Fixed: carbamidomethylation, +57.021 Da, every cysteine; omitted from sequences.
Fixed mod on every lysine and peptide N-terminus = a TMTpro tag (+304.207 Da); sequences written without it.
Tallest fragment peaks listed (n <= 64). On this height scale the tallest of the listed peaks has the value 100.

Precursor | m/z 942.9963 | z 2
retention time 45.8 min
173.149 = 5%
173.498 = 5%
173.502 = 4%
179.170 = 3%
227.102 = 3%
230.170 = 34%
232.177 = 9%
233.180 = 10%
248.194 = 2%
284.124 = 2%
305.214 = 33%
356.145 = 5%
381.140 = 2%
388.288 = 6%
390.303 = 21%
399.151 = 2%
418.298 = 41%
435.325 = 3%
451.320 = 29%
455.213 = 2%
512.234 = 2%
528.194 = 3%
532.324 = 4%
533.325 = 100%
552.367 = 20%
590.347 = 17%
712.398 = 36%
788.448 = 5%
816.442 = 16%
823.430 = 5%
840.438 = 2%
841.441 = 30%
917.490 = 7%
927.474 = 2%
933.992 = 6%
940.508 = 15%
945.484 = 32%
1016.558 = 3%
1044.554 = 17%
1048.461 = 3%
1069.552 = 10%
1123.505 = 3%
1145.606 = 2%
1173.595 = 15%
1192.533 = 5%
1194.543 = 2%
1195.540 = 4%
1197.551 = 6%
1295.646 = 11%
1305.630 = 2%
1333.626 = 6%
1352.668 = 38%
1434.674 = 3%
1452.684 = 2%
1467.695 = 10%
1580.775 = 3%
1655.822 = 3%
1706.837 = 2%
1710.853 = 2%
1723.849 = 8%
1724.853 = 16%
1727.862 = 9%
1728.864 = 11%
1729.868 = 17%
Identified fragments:
- PE internal, 227.102
- GPE internal, 284.124
- cleaved tag, 305.214
- PEE internal, 356.145
- a1, 390.303
- DGPE internal, 399.151
- b1, 418.298
- y1, 451.320
- PEEV internal, 455.213
- b2, 533.325
- y2, 552.367
- b3, 590.347
- y3, 712.398
- a5, 788.448
- b5, 816.442
- y4-18, 823.430
- y4, 841.441
- a6, 917.490
- b6-18, 927.474
- parent-18(2+), 933.992
- y5, 940.508
- b6, 945.484
- a7, 1016.558
- b7, 1044.554
- y6, 1069.552
- a8, 1145.606
- b8, 1173.595
- y8, 1295.646
- a9, 1305.630
- b9, 1333.626
- y9, 1352.668
- b10, 1434.674
- y10, 1467.695
Putative peptide: LDGPEEVECTK
Reliability: 0.99
Monoisotopic mass: 1883.9796 Da
Precursor mass error: -0.8 ppm
Share of listed intensity explained: 74%
Cleavages seen: 9 of 10
Protein match: Beta-2-glycoprotein 1 (Apoh, P26644)
Organism: Rattus norvegicus
Order taken from the database: P4-E5

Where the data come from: Organism of origin: Rattus norvegicus. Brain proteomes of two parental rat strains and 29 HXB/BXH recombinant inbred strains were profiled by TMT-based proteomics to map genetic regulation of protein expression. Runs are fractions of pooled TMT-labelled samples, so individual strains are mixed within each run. Sample details: material: whole brain. Digestion was done with trypsin. For these measurements the instrument was Orbitrap Fusion and fragmentation was done by HCD.